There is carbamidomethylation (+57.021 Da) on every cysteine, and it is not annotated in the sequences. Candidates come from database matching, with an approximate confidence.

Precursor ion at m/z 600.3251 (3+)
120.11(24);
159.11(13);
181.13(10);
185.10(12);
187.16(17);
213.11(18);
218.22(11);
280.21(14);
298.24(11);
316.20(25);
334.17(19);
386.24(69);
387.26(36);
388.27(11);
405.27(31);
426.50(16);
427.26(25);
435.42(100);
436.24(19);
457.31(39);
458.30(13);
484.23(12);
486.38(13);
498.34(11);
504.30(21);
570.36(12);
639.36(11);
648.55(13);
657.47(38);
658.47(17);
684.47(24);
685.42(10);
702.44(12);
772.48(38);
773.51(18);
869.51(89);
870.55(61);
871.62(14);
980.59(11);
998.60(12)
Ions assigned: y9^2+ (435.42); y9 (869.51); y4 (386.24); y9 isotope (870.55); y5 (457.31); y7 (657.47); y8 (772.48); a4 (405.27); b3-H2O (316.20); imm. F (120.11); b5 (504.30); b3 (334.17); b2 (187.16); y7 isotope (658.47); y9-H2O^2+ (426.50); y5 isotope (458.30); y13^2+ (648.55); b5-H2O (486.38); a2 (159.11); y6 (570.36); y10 (998.60); b7 (702.44); y2 (218.22); y13-H2O^2+ or y7-H2O (639.36)
Likeliest peptide: VSFVAPTVEPDSLAPAAK (98%)
Modifications: none
Formula: C82H131N19O26
Calculated monoisotopic mass: 1797.9513 Da
Error: +1.2 ppm
Bond coverage: 12 of 17
Protein match: Uncharacterized protein (TGME49_234270, S8GEH3)
Protein positions: 1379-1396
Organism: Toxoplasma gondii
Order not fixed by the main ion series: V1-S2, V4-A5, P6-T7, P15-A16, A17-K18

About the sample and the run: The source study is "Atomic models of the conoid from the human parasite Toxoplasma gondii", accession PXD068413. Source organism: Toxoplasma gondii. Digestion protease: trypsin. Mass spectrometer used: Orbitrap Eclipse. Fragments were measured at unit resolution, so match them within 0.5 m/z.